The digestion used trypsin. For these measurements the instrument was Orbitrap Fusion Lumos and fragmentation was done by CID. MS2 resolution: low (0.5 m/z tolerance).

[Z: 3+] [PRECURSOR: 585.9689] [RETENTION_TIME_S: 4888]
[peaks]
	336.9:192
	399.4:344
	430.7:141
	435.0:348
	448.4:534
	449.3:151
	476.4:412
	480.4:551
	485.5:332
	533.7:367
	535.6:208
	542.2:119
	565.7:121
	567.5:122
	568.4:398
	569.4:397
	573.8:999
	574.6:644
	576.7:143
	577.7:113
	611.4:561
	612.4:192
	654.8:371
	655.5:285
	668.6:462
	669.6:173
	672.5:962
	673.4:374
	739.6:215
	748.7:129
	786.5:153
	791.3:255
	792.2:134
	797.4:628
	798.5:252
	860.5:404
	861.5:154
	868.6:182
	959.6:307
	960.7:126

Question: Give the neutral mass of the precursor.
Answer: In daltons, 1754.885, from (m/z − 1.00728) × 3.

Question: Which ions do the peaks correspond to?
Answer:
  448.4 y3
  611.4 y4
  797.4 y5
  399.4 y5^2
  542.2 y8^2
  860.5 b6
  430.7 b6^2
  959.6 b7
  480.4 b7^2
  654.8 b9^2
  449.3 y3 iso1
  612.4 y4 iso1
  798.5 y5 iso1
  861.5 b6 iso1
  960.7 b7 iso1

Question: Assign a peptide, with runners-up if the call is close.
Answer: [TMT6plex]-TLETGEVWYWSR (prob. 99%)

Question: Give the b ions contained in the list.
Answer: b6, b7 and b9.